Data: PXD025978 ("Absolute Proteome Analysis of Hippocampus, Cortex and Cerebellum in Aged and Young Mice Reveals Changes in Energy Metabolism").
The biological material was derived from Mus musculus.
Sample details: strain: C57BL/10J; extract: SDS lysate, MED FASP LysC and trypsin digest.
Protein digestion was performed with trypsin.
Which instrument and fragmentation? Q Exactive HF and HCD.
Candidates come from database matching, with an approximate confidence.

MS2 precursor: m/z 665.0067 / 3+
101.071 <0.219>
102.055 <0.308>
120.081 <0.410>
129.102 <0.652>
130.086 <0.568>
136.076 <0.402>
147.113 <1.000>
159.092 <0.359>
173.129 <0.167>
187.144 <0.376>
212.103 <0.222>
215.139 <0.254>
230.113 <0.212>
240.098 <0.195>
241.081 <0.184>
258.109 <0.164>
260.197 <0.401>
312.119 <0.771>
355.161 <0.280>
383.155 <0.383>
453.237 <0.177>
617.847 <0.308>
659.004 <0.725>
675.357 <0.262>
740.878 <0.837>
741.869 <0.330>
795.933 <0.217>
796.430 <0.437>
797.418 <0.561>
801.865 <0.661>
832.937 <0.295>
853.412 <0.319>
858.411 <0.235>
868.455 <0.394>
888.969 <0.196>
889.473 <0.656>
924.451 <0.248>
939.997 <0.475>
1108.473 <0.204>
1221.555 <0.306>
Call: QEAAIMDYNRDIAEIIK - very strong, 99%
Calculated monoisotopic mass: 1991.9986 Da
Precursor error: -0.2 ppm
Explained intensity: 66%
Backbone bonds with an ion: 9 of 16
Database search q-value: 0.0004
From protein: Laminin subunit gamma-1 (Lamc1, P02468)
Taxon: Mus musculus
Precursor neutral mass: 1991.998 Da
Fragment ions: 101.071: a1, 102.055: Imm-E, 129.102: y1-H2O, 130.086: y1-NH3, 136.076: Imm-Y, 147.113: y1, 187.144: y3++, 230.113: a2, 240.098: b2-H2O, 241.081: b2-NH3, 258.109: b2, 260.197: y2, 312.119: b3-NH3, 383.155: b4-NH3, 617.847: y10++, 659.004: precursor-H2O+++, 675.357: y11++, 740.878: y12++, 797.418: y13++, 801.865: b14-H2O++, 832.937: y14++, 858.411: b15-H2O++, 868.455: y15++